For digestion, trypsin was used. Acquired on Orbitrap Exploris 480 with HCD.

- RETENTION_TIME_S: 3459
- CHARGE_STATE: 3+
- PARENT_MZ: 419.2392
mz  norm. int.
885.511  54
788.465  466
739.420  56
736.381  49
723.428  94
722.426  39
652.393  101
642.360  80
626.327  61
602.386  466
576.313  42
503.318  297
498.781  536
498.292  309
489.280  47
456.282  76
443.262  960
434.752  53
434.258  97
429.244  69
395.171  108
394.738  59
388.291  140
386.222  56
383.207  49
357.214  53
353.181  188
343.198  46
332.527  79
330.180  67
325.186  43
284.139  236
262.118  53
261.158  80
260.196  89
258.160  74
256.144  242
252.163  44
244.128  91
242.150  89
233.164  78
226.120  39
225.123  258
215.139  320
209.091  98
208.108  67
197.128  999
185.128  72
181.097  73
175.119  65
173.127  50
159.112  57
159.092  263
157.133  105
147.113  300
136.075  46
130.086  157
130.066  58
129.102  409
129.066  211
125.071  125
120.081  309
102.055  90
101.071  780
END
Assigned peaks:
- 147.113: y1 +K
- 260.196: y2 +I
- 388.291: y3 +K
- 503.318: y4 +D
- 252.163: y4²⁺
- 602.386: y5 +V
- 788.465: y6 +W
- 394.738: y6²⁺
- 885.511: y7 +P
- 443.262: y7²⁺
- 129.102: y1-H2O
- 130.086: y1-NH3
- 386.222: y6-NH3²⁺
- 434.258: y7-H2O²⁺
- 434.752: y7-NH3²⁺
- 498.781: y8-NH3²⁺
- 225.123: b2-H2O
- 353.181: b3-H2O
- 102.055: a1
- 215.139: a2
- 343.198: a3
- 226.120: QP internal
- 242.150: IQ internal
- 244.128: DK internal
- 256.144: PW-CO internal
- 284.139: PW internal
- 357.214: DKI internal
- 383.207: PWV internal
- 456.282: VDKI internal
- 626.327: PWVDK internal
- 101.071: imm. Q
- 159.092: imm. W
Peptide candidates: {"EIQPWVDKIK": 0.99}
Mods: none | Calculated mass: 1254.6972 Da | Error: -1.2 ppm | Source protein: Protein translocase subunit SecA (secA, A0AAQ0LVM8) | Location: 21-30 | Precursor neutral mass: 1254.696 Da